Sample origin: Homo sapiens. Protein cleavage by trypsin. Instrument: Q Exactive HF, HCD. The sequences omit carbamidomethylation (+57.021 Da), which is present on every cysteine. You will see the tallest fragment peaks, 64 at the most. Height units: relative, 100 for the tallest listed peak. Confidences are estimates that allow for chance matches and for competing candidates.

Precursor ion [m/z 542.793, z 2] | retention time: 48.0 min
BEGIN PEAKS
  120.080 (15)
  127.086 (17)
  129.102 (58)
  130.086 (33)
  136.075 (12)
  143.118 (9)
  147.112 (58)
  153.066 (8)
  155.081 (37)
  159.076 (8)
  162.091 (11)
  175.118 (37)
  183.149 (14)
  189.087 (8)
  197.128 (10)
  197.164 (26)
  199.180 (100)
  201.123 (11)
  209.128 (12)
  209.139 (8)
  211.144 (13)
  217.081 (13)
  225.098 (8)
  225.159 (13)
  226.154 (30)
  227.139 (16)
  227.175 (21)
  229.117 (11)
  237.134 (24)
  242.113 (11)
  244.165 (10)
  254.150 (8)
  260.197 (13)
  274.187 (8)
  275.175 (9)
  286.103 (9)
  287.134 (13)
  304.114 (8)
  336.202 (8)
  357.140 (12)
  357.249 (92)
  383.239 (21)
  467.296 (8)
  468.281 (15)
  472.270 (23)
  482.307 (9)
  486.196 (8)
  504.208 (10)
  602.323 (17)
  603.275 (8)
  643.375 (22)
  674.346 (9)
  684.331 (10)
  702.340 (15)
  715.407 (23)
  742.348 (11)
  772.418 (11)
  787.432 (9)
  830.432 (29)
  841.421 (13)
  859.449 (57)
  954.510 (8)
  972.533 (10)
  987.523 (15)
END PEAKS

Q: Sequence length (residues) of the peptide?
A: Number of residues: 10.

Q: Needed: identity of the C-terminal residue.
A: Lysine, K.

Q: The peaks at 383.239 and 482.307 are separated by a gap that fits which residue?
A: Delta = 99.068; match: valine (V) (residue mass 99.068).

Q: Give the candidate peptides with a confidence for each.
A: PGSFDVVHVK
Assignment confidence: 0.99

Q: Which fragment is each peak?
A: 120.08 Imm-F; 127.09 a2; 129.10 y1-H2O; 130.09 y1-NH3; 147.11 y1; 155.08 b2; 242.11 b3; 336.20 int(VVH); 383.24 y3; 482.31 y4; 486.20 b5-H2O; 504.21 b5; 603.28 b6; 674.35 a7; 684.33 b7-H2O; 702.34 b7; 987.52 y9

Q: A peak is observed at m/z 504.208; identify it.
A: The peak at m/z 504.208 is assigned to b5, which represents the first 5 residues (PGSFD), charge 1+.

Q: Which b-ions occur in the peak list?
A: b2, b3, b5, b6 and b7.